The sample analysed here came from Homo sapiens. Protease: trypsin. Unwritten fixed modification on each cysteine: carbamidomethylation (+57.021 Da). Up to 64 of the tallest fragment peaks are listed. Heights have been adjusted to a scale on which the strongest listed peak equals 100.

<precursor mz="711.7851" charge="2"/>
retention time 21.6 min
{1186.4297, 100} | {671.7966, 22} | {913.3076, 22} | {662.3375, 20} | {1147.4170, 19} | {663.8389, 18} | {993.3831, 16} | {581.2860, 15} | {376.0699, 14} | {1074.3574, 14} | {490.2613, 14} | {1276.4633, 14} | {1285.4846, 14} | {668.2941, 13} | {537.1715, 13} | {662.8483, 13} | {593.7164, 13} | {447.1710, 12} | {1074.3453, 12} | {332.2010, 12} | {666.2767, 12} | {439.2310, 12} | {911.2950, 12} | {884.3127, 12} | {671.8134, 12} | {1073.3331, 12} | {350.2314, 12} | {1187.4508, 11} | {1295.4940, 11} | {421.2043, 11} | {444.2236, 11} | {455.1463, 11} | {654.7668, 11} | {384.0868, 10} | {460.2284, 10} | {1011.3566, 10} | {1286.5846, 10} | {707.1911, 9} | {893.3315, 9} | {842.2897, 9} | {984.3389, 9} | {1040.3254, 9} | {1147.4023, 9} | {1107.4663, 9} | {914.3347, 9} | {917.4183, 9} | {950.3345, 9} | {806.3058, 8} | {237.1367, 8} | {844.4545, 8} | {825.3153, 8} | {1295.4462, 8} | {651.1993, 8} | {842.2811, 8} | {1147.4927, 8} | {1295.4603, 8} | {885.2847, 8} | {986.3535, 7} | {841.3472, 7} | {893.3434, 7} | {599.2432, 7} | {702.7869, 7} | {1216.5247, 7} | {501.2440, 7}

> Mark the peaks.
| m/z | ion |
|---|---|
| 599.2432 | y4 |
| 842.2811 | y5 +Y[+79.9663] |
| 913.3076 | y6 +A |
| 1073.3331 | y7 +C |
| 537.1715 | y7^2 |
| 1186.4297 | y8 +L |
| 593.7164 | y8^2 |
| 1285.4846 | y9 +V |
| 237.1367 | b2 +HV |
| 581.2860 | b5 +LCA |
| 984.3389 | b7 +Y[+79.9663]C |
| 1147.4170 | b8 +Y |
| 1276.4633 | b9 +E |
| 421.2043 | y3-18 |
| 806.3058 | b6-18 |
| 702.7869 | prec-18^2 |
| 444.2236 | internal-VLCA |
| 1074.3453 | y7 13C |

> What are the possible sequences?
HVLCAY[+79.9663]CYEK (98%)